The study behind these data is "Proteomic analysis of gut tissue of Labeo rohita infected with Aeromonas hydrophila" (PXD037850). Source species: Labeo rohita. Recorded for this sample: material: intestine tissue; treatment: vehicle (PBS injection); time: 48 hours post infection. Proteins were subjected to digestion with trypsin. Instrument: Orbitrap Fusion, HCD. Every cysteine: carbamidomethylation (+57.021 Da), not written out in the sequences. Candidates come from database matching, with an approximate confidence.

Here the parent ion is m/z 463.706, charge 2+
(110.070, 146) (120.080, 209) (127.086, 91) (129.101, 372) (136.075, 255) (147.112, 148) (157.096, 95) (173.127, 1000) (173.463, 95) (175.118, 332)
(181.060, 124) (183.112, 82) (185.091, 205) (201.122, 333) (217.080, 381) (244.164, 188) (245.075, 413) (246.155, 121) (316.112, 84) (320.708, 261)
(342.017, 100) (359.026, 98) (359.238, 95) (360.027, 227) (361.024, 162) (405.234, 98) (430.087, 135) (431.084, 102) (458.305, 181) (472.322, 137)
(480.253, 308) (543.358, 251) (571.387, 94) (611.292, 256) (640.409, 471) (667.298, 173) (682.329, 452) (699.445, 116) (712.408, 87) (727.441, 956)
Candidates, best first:
#1 DEAMSFAR	99%
Theoretical neutral mass: 925.3964 Da
Cleavages seen: 5 of 7
Protein match: Ras-related protein R-Ras (H4Q32_010084, A0ABQ8MTW7)
Protein's organism: Labeo rohita
Peak identities:
(110.070, 146)(n/a) (120.080, 209)(imm(F)) (127.086, 91)(n/a) (129.101, 372)(n/a) (136.075, 255)(n/a) (147.112, 148)(n/a) (157.096, 95)(n/a) (173.127, 1000)(n/a) (173.463, 95)(n/a) (175.118, 332)(y1)
(181.060, 124)(n/a) (183.112, 82)(n/a) (185.091, 205)(n/a) (201.122, 333)(n/a) (217.080, 381)(a2) (244.164, 188)(n/a) (245.075, 413)(b2) (246.155, 121)(y2) (316.112, 84)(b3) (320.708, 261)(n/a)
(342.017, 100)(n/a) (359.026, 98)(n/a) (359.238, 95)(n/a) (360.027, 227)(n/a) (361.024, 162)(n/a) (405.234, 98)(n/a) (430.087, 135)(n/a) (431.084, 102)(n/a) (458.305, 181)(n/a) (472.322, 137)(n/a)
(480.253, 308)(y4) (543.358, 251)(n/a) (571.387, 94)(n/a) (611.292, 256)(y5) (640.409, 471)(n/a) (667.298, 173)(n/a) (682.329, 452)(y6) (699.445, 116)(n/a) (712.408, 87)(n/a) (727.441, 956)(n/a)
Another precursor seems to contribute: TVSPALIAR (2+), giving b2 201.122 | y3 359.238 | y4 472.322 | y5 543.358 | y6 640.409 | y7 727.441